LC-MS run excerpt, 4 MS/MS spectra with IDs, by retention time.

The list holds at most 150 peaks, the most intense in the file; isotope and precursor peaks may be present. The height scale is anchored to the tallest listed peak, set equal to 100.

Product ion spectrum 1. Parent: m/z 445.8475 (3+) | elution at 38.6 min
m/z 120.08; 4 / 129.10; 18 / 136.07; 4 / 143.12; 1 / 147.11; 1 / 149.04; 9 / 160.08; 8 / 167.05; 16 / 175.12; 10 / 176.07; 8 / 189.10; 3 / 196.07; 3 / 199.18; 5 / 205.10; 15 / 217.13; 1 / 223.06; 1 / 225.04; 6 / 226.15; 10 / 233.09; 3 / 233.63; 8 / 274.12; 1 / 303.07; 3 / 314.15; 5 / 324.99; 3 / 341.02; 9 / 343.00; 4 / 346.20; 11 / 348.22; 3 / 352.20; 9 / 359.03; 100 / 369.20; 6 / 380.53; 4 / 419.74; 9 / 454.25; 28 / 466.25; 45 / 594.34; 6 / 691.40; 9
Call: S[+79.9663]YS[+79.9663]FPKPGHR
Confidence: highly likely
Modified residues: phosphorylation on S1 and phosphorylation on S3; Calculated mass: 1334.5210 Da; Share of listed intensity explained: 37%
Assignments: imm(F) (120.08), y1+ (175.12), b2-H3PO4+ (233.09), y4++ (233.63), a2+ (303.07), y6++ (346.20), y3+ (369.20), y7++ (419.74), y8-H3PO4++ (454.25), y4+ (466.25), y5+ (594.34), y6+ (691.40)

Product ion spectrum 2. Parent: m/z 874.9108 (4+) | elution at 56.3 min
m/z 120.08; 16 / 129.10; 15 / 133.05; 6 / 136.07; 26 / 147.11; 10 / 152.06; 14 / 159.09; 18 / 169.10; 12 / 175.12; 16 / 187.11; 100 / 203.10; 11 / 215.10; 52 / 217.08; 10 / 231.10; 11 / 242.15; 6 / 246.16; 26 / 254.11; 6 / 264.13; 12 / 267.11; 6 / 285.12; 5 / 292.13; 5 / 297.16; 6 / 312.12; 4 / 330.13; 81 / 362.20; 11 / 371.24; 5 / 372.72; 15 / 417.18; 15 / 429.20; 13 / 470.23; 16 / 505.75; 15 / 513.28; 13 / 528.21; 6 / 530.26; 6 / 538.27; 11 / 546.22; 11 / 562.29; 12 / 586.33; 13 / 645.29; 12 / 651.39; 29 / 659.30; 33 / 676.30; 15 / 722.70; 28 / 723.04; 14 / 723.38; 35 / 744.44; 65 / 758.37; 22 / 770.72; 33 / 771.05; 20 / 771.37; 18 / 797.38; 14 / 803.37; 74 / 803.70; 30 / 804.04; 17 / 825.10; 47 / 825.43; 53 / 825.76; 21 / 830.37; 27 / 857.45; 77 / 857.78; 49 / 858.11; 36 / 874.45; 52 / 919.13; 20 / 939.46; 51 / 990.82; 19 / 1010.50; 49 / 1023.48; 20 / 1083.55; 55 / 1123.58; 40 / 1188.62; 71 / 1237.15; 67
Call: DVDVSEDS[+79.9663]PPPLPERTPESFVLASEHNTPVR
Confidence: highly likely
Other contenders: DVDVS[+79.9663]EDSPPPLPERTPESFVLASEHNTPVR (less likely)
Modified residues: phosphorylation on S8; Calculated mass: 3495.6195 Da; Share of listed intensity explained: 59%
Assignments (first sequence): imm(F) (120.08), y1+ (175.12), a2+ (187.11), b2+ (215.10), internal SE (217.08), internal EH (267.11), b3-H2O+ (312.12), b3+ (330.13), y6++ (362.20), y3+ (371.24), b4+ (429.20), y8++ (470.23), y9++ (505.75), y10++ (562.29), y5+ (586.33), y19+++ (722.70), y19+++ iso1 (723.04), y6+ (723.38), y22+++ (825.10), y22+++ iso1 (825.43), y22+++ iso2 (825.76), y23+++ (857.45), y23+++ iso1 (857.78), y23+++ iso2 (858.11), y8+ (939.46), y9+ (1010.50), y27+++ (1023.48), y19++ (1083.55), y10+ (1123.58), y21++ (1188.62), y22++ (1237.15)

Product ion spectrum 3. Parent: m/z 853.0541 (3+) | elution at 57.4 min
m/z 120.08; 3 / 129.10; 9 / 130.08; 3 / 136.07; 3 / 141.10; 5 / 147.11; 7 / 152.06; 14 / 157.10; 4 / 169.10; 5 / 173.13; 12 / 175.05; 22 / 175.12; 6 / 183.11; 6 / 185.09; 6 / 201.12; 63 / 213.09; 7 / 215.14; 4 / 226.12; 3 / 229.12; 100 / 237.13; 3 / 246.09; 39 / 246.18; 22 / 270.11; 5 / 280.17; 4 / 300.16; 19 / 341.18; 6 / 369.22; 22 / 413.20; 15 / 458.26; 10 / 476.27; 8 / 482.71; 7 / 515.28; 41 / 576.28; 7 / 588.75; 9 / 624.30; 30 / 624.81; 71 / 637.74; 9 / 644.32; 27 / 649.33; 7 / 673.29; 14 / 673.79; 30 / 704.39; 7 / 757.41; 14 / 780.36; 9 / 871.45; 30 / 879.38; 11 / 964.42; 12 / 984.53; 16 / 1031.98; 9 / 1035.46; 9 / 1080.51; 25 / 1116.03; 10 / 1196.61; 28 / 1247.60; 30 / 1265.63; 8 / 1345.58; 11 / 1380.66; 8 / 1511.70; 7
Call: VEAPSLDVHMDS[+79.9663]PDINIEGPDVK
Confidence: almost certain
Modified residues: phosphorylation on S12; Calculated mass: 2556.1455 Da; Share of listed intensity explained: 58%
Assignments: y1-H2O+ (129.10), y1-NH3+ (130.08), internal AP-CO (141.10), y1+ (147.11), internal PS-CO (157.10), internal AP (169.10), internal PS (185.09), a2+ (201.12), internal PD (213.09), b2+ (229.12), internal VH (237.13), y2+ (246.18), internal GPD (270.11), b3+ (300.16), internal PSLD (413.20), y4+ (458.26), y5+ (515.28), y6+ (644.32), internal PSLDVH (649.33), y12-NH3++ (673.79), y7+ (757.41), y8+ (871.45), y9+ (984.53), y19-H3PO4++ (1031.98), y20-H3PO4++ (1080.51), y21-H3PO4++ (1116.03), y11+ (1196.61), y12-H3PO4+ (1265.63), y13-H3PO4+ (1380.66), y14-H3PO4+ (1511.70)

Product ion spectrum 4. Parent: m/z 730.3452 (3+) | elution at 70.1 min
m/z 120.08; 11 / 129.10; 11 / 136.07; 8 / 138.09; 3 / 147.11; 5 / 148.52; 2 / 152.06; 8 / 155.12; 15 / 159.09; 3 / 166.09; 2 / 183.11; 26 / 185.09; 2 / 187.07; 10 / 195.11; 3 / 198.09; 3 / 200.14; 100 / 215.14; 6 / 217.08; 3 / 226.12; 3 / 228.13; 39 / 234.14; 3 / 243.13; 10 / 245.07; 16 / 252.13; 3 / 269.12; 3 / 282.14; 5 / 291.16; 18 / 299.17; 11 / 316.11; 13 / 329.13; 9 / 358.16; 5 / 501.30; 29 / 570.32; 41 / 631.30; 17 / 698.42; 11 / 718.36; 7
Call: NLADEIESYMNLKS[+79.9663]PLGSK
Confidence: almost certain
Modified residues: phosphorylation on S14; Calculated mass: 2188.0123 Da; Share of listed intensity explained: 74%
Assignments: y1-H2O+ (129.10), y1+ (147.11), internal AD (187.07), a2+ (200.14), internal EI-CO (215.14), internal ES (217.08), b2+ (228.13), y2+ (234.14), internal EI (243.13), internal DE (245.07), b3-NH3+ (282.14), y3+ (291.16), b3+ (299.17), internal ADE (316.11), internal DEI (358.16), y5+ (501.30), y6-H3PO4+ (570.32), y7-H3PO4+ (698.42), y13-H3PO4++ (718.36)

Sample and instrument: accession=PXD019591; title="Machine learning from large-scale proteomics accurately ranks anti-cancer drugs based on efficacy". Derived from Homo sapiens. Experimental condition: material: cancer cell line. Peptides were produced with trypsin as the protease. Acquired on Q Exactive Plus.